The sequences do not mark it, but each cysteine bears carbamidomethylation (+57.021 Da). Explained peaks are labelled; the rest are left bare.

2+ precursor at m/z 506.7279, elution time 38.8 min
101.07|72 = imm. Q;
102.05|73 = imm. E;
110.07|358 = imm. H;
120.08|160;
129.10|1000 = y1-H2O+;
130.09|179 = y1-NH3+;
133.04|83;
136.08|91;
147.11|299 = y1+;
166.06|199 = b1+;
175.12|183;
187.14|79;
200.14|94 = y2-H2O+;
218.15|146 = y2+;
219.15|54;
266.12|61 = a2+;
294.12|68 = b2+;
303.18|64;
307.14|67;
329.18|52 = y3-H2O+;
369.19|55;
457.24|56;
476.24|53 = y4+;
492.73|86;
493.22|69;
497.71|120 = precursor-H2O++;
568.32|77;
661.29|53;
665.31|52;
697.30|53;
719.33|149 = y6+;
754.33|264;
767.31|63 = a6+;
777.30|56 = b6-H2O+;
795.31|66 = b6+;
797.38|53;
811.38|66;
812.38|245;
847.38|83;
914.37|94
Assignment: [Formyl]-HQGWEEAK (confidence 0.90)
Modifications: formylation on the N-terminus
Elemental formula: C44H61N13O15
Monoisotopic mass: 1011.4410 Da
Intensity explained: 60%
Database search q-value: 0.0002
Protein match: High affinity cationic amino acid transporter 1 (Slc7a1, Q09143)
Residues the ladder does not order: G3-W4

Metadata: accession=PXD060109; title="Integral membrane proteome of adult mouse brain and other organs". Sample organism: Mus musculus. The sample: genotype: wild type; material: spleen; extract: integral membrane fraction (carbonate-extracted); time: adult. Cleavage enzyme: trypsin.